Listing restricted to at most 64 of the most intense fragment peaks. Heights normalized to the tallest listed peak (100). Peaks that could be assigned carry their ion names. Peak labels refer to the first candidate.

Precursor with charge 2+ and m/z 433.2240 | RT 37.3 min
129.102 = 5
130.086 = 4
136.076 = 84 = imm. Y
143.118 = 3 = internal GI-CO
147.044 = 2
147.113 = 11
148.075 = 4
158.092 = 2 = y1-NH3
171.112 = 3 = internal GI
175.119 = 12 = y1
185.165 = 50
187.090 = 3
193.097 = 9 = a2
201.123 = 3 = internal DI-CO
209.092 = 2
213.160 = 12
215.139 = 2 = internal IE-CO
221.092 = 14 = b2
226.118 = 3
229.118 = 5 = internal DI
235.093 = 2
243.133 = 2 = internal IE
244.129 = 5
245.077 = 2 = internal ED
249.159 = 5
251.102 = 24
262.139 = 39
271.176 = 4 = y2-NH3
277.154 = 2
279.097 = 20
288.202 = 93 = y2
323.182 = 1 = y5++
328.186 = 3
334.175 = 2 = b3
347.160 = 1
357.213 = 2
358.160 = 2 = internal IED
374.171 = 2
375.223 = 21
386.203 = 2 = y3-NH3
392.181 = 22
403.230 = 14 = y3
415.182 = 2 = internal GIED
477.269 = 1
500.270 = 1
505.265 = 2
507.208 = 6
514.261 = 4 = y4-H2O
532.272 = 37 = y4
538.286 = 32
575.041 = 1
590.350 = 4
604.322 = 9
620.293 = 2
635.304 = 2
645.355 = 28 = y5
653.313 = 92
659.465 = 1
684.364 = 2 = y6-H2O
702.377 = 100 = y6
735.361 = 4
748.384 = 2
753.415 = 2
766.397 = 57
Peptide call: YGIEDIR
Confidence: secure, 99%
Modified residues: none
Elemental formula: C38H60N10O13
Backbone bonds with an ion: 6 of 6
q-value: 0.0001
Observed mass: 864.433 Da
Order not fixed by the main ion series: none
Likely interfering peptide: VLDYLDK [z=2] - y1 147.113, b2 213.160, y2 262.139, b3 328.186, y3 375.223, y4 538.286, y5 653.313, y6 766.397

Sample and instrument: Sample origin: Staphylococcus aureus. Conditions of this sample: extract: insoluble protein fraction, trypsin digest. Digestion: trypsin. Acquired on Q Exactive.